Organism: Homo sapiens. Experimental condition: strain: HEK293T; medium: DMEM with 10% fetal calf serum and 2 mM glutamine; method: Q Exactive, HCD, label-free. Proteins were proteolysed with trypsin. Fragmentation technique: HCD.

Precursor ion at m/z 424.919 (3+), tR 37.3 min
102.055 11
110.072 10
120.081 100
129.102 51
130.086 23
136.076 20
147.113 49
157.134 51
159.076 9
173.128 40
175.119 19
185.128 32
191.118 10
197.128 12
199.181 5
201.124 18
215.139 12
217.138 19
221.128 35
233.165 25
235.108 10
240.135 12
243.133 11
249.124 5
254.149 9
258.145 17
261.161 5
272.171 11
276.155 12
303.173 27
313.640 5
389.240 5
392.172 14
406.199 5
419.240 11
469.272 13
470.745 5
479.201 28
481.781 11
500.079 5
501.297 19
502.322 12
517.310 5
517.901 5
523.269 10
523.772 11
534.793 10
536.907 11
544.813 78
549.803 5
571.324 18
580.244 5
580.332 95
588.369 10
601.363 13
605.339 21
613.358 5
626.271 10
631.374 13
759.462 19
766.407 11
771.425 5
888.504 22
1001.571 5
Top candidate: IASLEKELLEK
How sure: 0.99
Mods: none | Molecular formula: C57H101N13O19 | Theoretical neutral mass: 1271.7337 Da | Explained intensity: 53% | Protein match: U3 small nucleolar ribonucleoprotein protein MPP10 (MPHOSPH10, O00566) | Residues whose order the peaks leave open: K6-E7
Fragment ions:
147.113	y1+
276.155	y2+
389.240	y3+
502.322	y4+
759.462	y6+
888.504	y7+
501.297	y8++
544.813	y9++
580.332	y10++
185.128	b2+
771.425	b7+
129.102	y1-H2O+
130.086	y1-NH3+
258.145	y2-H2O+
613.358	y5-H2O+
571.324	y10-H2O++
254.149	b3-H2O+
157.134	a2+
419.240	precursor-NH3+++
159.076	int(AS)
173.128	int(SL-CO)
201.124	int(SL)
215.139	int(LE-CO)
243.133	int(LE)
102.055	imm E